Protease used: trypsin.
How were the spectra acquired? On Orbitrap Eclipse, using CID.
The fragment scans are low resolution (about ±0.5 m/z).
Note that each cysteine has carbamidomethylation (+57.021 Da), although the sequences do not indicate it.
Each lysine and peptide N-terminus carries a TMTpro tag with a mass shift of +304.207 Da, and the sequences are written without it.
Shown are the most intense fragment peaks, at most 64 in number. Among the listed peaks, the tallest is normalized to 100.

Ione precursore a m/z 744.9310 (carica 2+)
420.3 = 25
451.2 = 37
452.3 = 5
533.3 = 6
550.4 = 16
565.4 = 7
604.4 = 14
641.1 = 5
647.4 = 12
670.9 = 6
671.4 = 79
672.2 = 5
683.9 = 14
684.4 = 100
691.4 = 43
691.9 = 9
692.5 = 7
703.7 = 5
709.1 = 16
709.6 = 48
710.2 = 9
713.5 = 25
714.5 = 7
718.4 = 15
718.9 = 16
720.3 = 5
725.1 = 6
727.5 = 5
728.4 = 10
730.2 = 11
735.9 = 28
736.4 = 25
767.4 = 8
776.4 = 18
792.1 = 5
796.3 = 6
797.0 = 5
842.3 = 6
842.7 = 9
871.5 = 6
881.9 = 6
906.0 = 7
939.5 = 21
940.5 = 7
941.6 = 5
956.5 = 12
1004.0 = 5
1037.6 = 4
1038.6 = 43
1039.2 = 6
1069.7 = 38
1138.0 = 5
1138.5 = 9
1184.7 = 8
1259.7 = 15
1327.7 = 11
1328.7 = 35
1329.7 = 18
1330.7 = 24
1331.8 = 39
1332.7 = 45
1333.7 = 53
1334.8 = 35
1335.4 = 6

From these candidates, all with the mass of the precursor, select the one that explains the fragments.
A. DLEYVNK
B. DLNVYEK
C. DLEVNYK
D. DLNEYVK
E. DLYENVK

Choice D, DLNEYVK. Matched b and y ions: 7 for A, 8 for B, 7 for C, 12 for D and 8 for E.

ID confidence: almost certain
Interpreted peaks: 1038.6 = b(6) | 1069.7 = y(6) | 451.2 = y(1) | 735.9 = precursor-H2O^2 | 420.3 = b(1) | 713.5 = y(3) | 939.5 = b(5) | 776.4 = b(4) | 550.4 = y(2) | 956.5 = y(5) | 647.4 = b(3) | 842.7 = y(4) | 940.5 = b(5) M+1 | 714.5 = y(3) M+1 | 452.3 = y(1) M+1